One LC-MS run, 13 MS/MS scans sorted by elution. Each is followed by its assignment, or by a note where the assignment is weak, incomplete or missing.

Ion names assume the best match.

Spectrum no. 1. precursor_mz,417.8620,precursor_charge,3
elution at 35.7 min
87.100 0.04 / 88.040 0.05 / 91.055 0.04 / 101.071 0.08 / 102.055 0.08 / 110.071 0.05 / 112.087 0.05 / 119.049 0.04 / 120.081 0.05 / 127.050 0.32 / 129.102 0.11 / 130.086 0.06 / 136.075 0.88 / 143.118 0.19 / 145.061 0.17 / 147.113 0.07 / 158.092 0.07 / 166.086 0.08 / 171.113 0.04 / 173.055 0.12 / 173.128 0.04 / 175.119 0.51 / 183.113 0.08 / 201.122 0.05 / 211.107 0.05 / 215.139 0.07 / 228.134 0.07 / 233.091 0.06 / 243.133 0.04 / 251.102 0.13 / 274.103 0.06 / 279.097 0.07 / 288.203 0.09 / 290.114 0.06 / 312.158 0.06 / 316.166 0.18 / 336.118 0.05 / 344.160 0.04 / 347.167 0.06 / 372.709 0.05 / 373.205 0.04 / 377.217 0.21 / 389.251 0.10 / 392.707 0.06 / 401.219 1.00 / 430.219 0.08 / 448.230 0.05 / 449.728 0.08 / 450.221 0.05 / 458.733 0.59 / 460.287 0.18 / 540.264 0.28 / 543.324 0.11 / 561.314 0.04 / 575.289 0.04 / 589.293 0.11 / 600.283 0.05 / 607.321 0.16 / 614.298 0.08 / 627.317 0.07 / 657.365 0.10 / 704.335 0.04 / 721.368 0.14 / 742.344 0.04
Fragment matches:
| m/z | ion |
|---|---|
| 175.119 | y1 +R |
| 347.167 | y3 +GD |
| 316.166 | y6^2+ +GGR[Methyl] |
| 372.709 | y7^2+ +I |
| 401.219 | y8^2+ +G |
| 458.733 | y9^2+ +D |
| 540.264 | y10^2+ +Y |
| 173.055 | b2 +GD |
| 336.118 | b3 +Y |
| 158.092 | y1-NH3 |
| 614.298 | y6-NH3 |
| 392.707 | y8-NH3^2+ |
| 449.728 | y9-H2O^2+ |
| 450.221 | y9-NH3^2+ |
| 145.061 | a2 |
| 143.118 | int. GI-CO |
| 171.113 | int. GI |
| 228.134 | int. GIG |
| 251.102 | int. DY-CO |
| 279.097 | int. DY |
| 88.040 | imm. D |
| 112.087 | imm. R-NH3 |
| 136.075 | imm. Y |
Top hit: GDYDGIGGR[Methyl]GDR - favoured, 75%; else GDYDGIGGRGD[Methyl]R - outside chance, 10%; else other - outside chance, 15%
The site of the modification is ambiguous.

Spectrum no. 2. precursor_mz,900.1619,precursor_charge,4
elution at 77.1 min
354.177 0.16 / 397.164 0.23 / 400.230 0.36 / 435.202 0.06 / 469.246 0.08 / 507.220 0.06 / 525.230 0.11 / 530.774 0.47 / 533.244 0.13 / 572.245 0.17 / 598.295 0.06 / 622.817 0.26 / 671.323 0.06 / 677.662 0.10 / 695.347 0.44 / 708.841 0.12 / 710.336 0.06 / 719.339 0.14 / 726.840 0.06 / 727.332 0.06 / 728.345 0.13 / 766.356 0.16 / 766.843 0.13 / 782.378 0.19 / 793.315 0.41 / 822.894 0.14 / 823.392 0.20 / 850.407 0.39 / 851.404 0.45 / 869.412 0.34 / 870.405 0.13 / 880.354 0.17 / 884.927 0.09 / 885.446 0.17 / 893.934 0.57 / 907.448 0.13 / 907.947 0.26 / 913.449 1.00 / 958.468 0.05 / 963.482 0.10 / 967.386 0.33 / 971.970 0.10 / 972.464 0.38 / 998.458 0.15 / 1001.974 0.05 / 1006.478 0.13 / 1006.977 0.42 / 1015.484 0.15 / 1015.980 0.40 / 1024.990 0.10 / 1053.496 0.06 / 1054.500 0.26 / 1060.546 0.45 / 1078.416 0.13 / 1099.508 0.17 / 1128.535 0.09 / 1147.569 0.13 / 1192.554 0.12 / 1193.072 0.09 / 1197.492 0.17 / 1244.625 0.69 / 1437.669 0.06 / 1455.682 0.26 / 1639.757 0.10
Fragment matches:
| m/z | ion |
|---|---|
| 400.230 | y3 +PQR |
| 793.315 | y6 +PES[Phospho] |
| 397.164 | y6^2+ |
| 880.354 | y7 +S |
| 967.386 | y8 +S |
| 1197.492 | y10 +TE |
| 469.246 | y4-H3PO4 |
| 598.295 | y5-H3PO4 |
| 695.347 | y6-H3PO4 |
| 782.378 | y7-H3PO4 |
| 869.412 | y8-H3PO4 |
| 435.202 | y8-H3PO4^2+ |
| 998.458 | y9-H3PO4 |
| 1078.416 | y9-H2O |
| 1099.508 | y10-H3PO4 |
| 726.840 | y14-H3PO4^2+ |
| 572.245 | b5-NH3 |
| 1053.496 | b10-H2O |
| 1054.500 | b10-NH3 |
| 708.841 | b13-NH3^2+ |
| 766.356 | b14-NH3^2+ |
| 822.894 | b15-NH3^2+ |
| 851.404 | b16-NH3^2+ |
| 907.448 | b17-H2O^2+ |
| 907.947 | b17-NH3^2+ |
| 971.970 | b18-H2O^2+ |
| 972.464 | b18-NH3^2+ |
| 1015.484 | b19-H2O^2+ |
| 1015.980 | b19-NH3^2+ |
| 1128.535 | b22-NH3^2+ |
| 1192.554 | b23-NH3^2+ |
| 354.177 | int. PAGQ |
| 823.392 | b15-NH3^2+ 13C |
Top hit: QPEPHPGSLQPHQDLGLESPAGQTESSPES[Phospho]PQR - probable, 90%

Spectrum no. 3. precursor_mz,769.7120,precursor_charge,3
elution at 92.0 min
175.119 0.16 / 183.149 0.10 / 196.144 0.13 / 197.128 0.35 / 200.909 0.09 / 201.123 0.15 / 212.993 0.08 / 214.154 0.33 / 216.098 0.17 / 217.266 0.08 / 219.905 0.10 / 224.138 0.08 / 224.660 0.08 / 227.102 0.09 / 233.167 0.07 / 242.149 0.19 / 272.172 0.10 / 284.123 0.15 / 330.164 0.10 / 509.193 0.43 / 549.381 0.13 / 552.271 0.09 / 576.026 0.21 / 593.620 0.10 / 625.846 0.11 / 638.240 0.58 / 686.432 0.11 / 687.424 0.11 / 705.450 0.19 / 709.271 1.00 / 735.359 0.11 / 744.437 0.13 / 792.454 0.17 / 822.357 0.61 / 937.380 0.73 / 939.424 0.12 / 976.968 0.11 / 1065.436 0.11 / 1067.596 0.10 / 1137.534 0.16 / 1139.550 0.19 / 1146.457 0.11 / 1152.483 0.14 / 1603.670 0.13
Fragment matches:
| m/z | ion |
|---|---|
| 175.119 | y1 +R |
| 509.193 | y3 +C[Propionamide]C[Carbamidomethyl] |
| 638.240 | y4 +E |
| 709.271 | y5 +A |
| 822.357 | y6 +L |
| 937.380 | y7 +D |
| 1065.436 | y8 +Q |
| 1152.483 | y9 +S |
| 1603.670 | y14 |
| 976.968 | y17^2+ +IVH |
| 242.149 | b2 +QL |
| 224.138 | b2-H2O |
| 549.381 | b5-H2O |
| 686.432 | b6-H2O |
| 687.424 | b6-NH3 |
| 744.437 | b7-NH3 |
| 1067.596 | b10-NH3 |
| 214.154 | a2 |
| 216.098 | int. SQ |
| 227.102 | int. PE |
Top hit: QLIIVHGPPEASQDLAEC[Propionamide]C[Carbamidomethyl]R - probable, 90%

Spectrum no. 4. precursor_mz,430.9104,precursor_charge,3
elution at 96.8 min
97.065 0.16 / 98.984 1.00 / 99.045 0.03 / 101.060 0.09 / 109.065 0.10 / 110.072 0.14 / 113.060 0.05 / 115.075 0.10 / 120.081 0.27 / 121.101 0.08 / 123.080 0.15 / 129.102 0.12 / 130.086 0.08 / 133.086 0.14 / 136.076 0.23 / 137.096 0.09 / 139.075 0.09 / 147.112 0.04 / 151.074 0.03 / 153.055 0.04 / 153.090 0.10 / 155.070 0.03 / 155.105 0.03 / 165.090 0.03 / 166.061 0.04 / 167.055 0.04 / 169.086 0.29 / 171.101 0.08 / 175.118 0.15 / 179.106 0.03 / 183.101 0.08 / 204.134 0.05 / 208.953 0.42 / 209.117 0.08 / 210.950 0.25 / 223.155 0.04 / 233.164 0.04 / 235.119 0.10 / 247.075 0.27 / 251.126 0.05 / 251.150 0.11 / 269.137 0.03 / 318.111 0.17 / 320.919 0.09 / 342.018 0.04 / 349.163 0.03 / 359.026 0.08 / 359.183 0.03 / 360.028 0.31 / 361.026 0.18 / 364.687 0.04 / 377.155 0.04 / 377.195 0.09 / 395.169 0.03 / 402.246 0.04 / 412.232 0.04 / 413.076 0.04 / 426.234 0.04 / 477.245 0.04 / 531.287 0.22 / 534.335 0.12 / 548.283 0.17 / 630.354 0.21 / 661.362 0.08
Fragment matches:
| m/z | ion |
|---|---|
| 175.118 | y1 +R |
| 402.246 | y3 +NL |
| 531.287 | y4 +E |
| 630.354 | y5 +V |
| 235.119 | b2 +PH |
| 477.245 | b4 +LE |
| 548.283 | b5 +A |
| 661.362 | b6 +I |
| 110.072 | imm. H |
Top hit: PHLEAIVENLR - secure, 99%

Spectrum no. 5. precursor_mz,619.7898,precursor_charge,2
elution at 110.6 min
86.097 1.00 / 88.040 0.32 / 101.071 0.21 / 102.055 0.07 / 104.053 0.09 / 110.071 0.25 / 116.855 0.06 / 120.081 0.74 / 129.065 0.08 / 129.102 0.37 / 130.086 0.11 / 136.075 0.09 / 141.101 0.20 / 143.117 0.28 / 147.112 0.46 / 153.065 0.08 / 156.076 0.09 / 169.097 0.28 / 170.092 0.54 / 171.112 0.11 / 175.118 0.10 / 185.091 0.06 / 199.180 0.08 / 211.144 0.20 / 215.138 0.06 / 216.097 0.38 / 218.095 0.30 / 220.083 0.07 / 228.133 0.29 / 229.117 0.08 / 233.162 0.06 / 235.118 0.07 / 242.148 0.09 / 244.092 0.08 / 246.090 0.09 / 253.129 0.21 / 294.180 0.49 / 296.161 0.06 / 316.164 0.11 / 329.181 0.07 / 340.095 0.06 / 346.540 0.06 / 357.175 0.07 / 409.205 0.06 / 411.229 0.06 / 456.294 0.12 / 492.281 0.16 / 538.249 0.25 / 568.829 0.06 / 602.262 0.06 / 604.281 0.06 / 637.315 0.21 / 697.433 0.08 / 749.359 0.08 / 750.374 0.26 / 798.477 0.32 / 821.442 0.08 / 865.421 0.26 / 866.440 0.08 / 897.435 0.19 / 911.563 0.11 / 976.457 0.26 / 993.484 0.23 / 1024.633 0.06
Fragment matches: no ion series assigned
Top hit: unknown

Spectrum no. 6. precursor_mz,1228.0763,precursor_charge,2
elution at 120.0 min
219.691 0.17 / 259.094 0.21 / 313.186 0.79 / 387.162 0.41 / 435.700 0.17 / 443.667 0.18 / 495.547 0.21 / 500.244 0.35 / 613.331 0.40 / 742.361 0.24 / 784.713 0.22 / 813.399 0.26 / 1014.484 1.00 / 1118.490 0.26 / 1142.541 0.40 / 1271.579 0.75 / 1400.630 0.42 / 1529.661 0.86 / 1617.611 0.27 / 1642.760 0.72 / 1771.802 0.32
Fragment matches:
| m/z | ion |
|---|---|
| 387.162 | y3 +N[Ammonia-loss]DR |
| 500.244 | y4 +I |
| 613.331 | y5 +L |
| 742.361 | y6 +E |
| 1014.484 | y9 +GNT |
| 1142.541 | y10 +Q |
| 1271.579 | y11 +E |
| 1400.630 | y12 +E |
| 1529.661 | y13 +E |
| 1642.760 | y14 +L |
| 1771.802 | y15 +E |
| 313.186 | b3 +IAQ |
| 813.399 | b7 |
| 259.094 | int. EE |
Top hit: IAQLEEELEEEQGNTELIN[Ammonia-loss]DR - favoured, 70%; else other - outside chance, 30%

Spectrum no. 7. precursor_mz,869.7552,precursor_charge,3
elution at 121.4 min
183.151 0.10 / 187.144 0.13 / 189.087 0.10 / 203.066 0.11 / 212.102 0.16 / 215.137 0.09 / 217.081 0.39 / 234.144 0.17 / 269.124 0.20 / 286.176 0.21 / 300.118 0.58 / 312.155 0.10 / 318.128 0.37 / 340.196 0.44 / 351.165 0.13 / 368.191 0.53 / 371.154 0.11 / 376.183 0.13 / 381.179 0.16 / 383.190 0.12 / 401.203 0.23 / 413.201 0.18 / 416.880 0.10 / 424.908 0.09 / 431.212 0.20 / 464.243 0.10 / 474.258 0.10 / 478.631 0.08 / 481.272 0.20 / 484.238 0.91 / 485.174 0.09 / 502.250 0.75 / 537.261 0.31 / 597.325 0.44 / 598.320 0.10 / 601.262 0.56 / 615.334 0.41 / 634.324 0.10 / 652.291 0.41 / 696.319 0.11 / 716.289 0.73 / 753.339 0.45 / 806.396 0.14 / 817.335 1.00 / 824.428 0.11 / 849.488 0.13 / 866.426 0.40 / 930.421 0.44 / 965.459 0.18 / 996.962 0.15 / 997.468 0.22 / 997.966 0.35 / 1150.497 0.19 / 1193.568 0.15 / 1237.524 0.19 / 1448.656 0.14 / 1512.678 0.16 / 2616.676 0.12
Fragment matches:
| m/z | ion |
|---|---|
| 234.144 | y2 +SK |
| 381.179 | y3 +M[Oxidation] |
| 601.262 | y5 +GY |
| 716.289 | y6 +N[Deamidated] |
| 817.335 | y7 +T |
| 930.421 | y8 +I |
| 1150.497 | y10 +GY |
| 1237.524 | y11 +S |
| 996.962 | y19^2+ |
| 217.081 | b2 +TD |
| 318.128 | b3 +T |
| 431.212 | b4 +I |
| 502.250 | b5 +A |
| 615.334 | b6 +I |
| 537.261 | y5-CH4SO |
| 652.291 | y6-CH4SO |
| 753.339 | y7-CH4SO |
| 1448.656 | y14-CH4SO |
| 300.118 | b3-H2O |
| 413.201 | b4-H2O |
| 484.238 | b5-H2O |
| 597.325 | b6-H2O |
| 866.426 | b9-NH3 |
| 189.087 | a2 |
| 187.144 | int. TI-CO |
| 212.102 | int. PN |
| 215.137 | int. TI |
| 269.124 | int. PNG |
| 286.176 | int. TIA |
| 368.191 | int. PNGV |
| 401.203 | int. DTIA |
| 481.272 | int. PNGVI |
| 997.468 | y19^2+ 13C |
| 997.966 | y19^2+ 13C2 |
Top hit: TDTIAIPNGVITSSSGYITN[Deamidated]GYM[Oxidation]SK - secure, 99%

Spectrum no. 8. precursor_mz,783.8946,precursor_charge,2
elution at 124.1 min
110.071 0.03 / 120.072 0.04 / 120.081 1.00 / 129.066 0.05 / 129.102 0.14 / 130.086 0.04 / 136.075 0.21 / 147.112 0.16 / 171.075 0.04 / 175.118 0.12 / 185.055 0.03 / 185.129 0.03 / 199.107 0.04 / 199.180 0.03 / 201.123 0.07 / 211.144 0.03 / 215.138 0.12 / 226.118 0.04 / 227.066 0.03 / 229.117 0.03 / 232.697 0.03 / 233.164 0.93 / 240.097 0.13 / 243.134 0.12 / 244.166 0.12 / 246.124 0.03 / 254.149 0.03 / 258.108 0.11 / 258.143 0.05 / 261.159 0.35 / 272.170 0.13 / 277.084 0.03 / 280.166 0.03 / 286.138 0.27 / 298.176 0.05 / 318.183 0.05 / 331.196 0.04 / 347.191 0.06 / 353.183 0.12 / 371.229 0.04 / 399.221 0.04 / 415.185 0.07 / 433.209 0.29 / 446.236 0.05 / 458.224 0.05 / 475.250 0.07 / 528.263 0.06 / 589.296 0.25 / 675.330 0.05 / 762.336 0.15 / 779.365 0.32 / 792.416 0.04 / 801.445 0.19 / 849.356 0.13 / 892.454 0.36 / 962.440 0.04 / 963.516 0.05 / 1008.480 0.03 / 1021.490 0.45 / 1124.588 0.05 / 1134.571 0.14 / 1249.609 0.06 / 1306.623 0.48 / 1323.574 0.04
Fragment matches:
| m/z | ion |
|---|---|
| 147.112 | y1 +K |
| 347.191 | y3 +AE |
| 475.250 | y4 +Q |
| 589.296 | y5 +N |
| 779.365 | y6 +W[Trp->Kynurenin] |
| 892.454 | y7 +I |
| 1021.490 | y8 +E |
| 1134.571 | y9 +I |
| 1249.609 | y10 +D |
| 1306.623 | y11 +G |
| 261.159 | b2 +FL |
| 318.183 | b3 +G |
| 433.209 | b4 +D |
| 675.330 | b6 +IE |
| 129.102 | y1-H2O |
| 130.086 | y1-NH3 |
| 258.143 | y2-H2O |
| 458.224 | y4-NH3 |
| 762.336 | y6-NH3 |
| 233.164 | a2 |
| 201.123 | int. DI-CO |
| 215.138 | int. IE-CO |
| 229.117 | int. DI |
| 243.134 | int. IE |
| 286.138 | int. LGD |
| 399.221 | int. LGDI |
| 120.081 | imm. F |
Top hit: FLGDIEIW[Trp->Kynurenin]NQAEK - probable, 90%

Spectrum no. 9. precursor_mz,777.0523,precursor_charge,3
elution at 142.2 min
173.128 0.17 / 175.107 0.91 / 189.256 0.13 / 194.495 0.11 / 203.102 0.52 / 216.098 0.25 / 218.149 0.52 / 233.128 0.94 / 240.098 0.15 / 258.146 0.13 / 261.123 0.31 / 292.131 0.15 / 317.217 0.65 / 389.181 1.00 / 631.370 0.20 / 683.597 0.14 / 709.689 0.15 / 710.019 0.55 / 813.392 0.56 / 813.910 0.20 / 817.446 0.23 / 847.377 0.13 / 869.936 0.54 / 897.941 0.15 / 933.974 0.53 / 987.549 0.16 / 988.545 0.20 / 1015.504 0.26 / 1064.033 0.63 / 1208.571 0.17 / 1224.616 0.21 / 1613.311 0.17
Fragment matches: no ion series assigned
Top hit: unassigned

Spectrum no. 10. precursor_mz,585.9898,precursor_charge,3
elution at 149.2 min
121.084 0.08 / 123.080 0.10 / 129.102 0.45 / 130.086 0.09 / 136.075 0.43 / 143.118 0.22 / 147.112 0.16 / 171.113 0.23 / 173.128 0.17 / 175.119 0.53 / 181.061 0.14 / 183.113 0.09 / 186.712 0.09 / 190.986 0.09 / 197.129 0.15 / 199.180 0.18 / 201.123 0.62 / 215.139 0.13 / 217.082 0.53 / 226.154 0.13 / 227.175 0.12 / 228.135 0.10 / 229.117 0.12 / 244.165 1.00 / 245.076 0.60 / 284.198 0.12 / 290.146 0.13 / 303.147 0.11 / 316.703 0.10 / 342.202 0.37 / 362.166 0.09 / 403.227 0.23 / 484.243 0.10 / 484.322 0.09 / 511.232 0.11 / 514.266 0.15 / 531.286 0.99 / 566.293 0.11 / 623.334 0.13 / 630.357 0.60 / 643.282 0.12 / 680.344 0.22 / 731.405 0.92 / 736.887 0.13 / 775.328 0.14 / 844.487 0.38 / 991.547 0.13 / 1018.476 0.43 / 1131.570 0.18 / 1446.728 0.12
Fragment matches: no ion series assigned
Top hit: no peptide assigned

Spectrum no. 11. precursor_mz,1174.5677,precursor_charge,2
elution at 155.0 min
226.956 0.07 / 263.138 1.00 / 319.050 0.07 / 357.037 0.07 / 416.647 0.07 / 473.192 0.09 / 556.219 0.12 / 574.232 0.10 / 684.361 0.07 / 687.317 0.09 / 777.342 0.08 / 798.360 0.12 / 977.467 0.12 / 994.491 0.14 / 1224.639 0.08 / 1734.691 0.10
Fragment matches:
| m/z | ion |
|---|---|
| 263.138 | y2 +PF |
| 473.192 | b4 |
| 574.232 | b5 +T |
| 687.317 | b6 +I |
| 556.219 | b5-H2O |
Top hit: LEDDTILEYPVDVQNNQVPF - uncertain, 60%; else other - uncertain, 40%

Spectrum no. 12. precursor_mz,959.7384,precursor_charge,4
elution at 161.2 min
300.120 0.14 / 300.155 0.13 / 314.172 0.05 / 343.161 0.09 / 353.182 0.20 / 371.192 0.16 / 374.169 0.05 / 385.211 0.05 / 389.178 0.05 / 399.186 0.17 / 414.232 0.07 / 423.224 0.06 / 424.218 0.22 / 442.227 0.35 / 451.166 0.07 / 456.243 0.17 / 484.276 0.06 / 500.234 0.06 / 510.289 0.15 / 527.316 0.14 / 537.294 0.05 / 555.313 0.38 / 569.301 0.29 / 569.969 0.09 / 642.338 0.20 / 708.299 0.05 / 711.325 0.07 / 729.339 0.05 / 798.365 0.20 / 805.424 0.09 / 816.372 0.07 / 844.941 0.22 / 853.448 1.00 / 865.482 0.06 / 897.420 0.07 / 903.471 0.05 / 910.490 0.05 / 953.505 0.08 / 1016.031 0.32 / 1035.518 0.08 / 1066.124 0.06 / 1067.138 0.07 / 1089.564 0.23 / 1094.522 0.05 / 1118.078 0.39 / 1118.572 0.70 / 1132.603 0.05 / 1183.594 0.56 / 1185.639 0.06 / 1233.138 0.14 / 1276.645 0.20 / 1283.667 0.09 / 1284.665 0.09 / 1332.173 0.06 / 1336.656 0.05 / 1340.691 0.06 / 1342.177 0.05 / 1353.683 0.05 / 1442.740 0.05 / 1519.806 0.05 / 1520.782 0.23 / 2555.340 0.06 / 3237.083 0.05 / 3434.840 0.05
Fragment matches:
| m/z | ion |
|---|---|
| 642.338 | y10^2+ |
| 853.448 | y14^2+ |
| 569.301 | y14^3+ |
| 1016.031 | y17^2+ +DPL |
| 1089.564 | y18^2+ +F |
| 1118.078 | y19^2+ +G |
| 1183.594 | y20^2+ +M |
| 1233.138 | y21^2+ +V |
| 1276.645 | y22^2+ +S |
| 300.155 | b3 +EAV |
| 371.192 | b4 +A |
| 442.227 | b5 +A |
| 555.313 | b6 +L |
| 844.941 | y14-NH3^2+ |
| 1332.173 | y23-NH3^2+ |
| 353.182 | b4-H2O |
| 424.218 | b5-H2O |
| 414.232 | a5 |
| 527.316 | a6 |
| 300.120 | int. PSD |
| 399.186 | int. PSDV |
| 423.224 | int. DPLP |
| 451.166 | int. MGFD |
| 500.234 | int. PSDVT |
| 1118.572 | y19^2+ 13C |
Top hit: EAVAALPSDVTTQSVMGFDPLPPLDTIYSYVRPER with an M+1 precursor - probable, 90%

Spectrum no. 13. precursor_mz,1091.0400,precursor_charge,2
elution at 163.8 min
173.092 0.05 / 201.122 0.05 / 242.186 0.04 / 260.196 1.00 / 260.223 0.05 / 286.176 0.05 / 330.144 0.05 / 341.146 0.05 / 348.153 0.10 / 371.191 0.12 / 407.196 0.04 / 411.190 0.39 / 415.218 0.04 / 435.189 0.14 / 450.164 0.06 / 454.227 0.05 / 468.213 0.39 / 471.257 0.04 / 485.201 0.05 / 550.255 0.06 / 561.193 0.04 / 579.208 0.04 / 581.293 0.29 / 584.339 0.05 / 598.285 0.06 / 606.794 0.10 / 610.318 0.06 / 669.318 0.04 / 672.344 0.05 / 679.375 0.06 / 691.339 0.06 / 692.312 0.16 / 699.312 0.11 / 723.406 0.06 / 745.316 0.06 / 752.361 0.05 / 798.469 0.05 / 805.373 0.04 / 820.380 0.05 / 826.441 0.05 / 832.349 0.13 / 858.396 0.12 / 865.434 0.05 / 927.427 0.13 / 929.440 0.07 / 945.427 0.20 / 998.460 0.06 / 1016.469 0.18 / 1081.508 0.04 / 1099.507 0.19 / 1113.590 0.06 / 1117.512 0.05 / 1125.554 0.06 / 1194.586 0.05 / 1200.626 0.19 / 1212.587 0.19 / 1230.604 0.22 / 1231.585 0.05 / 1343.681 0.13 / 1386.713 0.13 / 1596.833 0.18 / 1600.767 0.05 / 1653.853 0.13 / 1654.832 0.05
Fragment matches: no ion series assigned
Top hit: no reliable match

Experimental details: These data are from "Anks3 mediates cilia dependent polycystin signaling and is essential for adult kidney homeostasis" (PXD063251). Sample species: Mus musculus. Anti-Anks3 immunoprecipitation with Protein G magnetic beads; SDS-PAGE, 75 kDa band excised, in-gel reduction, alkylation and trypsin digestion; nanoACQUITY C18 nanoLC, Orbitrap HCD MS/MS, label-free quantitation, triplicate injections. Sample conditions: strain: Pkd1 flox/flox; Pax8rtTA; TetOCre; material: primary kidney cell culture; extract: anti-Anks3 immunoprecipitate, 75 kDa gel band. Digestion protease: trypsin. Spectra from Q Exactive Plus.